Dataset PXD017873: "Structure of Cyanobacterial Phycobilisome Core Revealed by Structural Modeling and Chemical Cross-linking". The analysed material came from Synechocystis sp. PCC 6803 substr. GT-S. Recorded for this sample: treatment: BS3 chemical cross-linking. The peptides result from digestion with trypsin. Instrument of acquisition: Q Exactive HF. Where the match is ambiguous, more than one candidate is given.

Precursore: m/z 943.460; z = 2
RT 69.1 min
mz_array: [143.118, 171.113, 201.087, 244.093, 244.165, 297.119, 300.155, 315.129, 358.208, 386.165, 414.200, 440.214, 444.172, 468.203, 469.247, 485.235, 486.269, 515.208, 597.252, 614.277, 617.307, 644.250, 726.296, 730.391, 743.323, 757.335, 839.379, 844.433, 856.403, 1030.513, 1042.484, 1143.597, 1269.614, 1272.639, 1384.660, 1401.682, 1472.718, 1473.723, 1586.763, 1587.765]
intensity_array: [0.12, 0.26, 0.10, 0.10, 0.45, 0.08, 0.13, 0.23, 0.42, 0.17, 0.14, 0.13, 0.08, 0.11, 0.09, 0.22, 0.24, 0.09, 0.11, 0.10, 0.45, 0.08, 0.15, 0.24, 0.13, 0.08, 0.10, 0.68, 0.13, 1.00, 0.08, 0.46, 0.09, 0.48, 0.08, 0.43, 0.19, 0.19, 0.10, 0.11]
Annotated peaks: 244.165 -> y2, 358.208 -> y3, 486.269 -> y4, 617.307 -> y5, 730.391 -> y6, 844.433 -> y7, 1030.513 -> y8, 1143.597 -> y9, 1272.639 -> y10, 1401.682 -> y11, 1472.718 -> y12, 1586.763 -> y13, 171.113 -> b2, 300.155 -> b3, 414.200 -> b4, 485.235 -> b5, 614.277 -> b6, 743.323 -> b7, 856.403 -> b8, 1042.484 -> b9, 1269.614 -> b11, 1384.660 -> y11-NH3, 597.252 -> b6-NH3, 726.296 -> b7-NH3, 839.379 -> b8-NH3, 143.118 -> a2, 201.087 -> AE internal, 244.093 -> EN internal, 297.119 -> AEN-H2O internal, 315.129 -> AEN internal, 386.165 -> AENA internal, 444.172 -> ENAE internal, 1473.723 -> y12 isotope, 1587.765 -> y13 isotope
Peptide call: VAENAEELWNLMQNPK - near certain, 99%
Intensity explained: 93%; Bonds covered: 13 of 15; Protein match: Ferredoxin--NADP reductase (petH, Q55318); Residues: 350-365; Organism: Synechocystis sp.; Observed mass: 1884.905 Da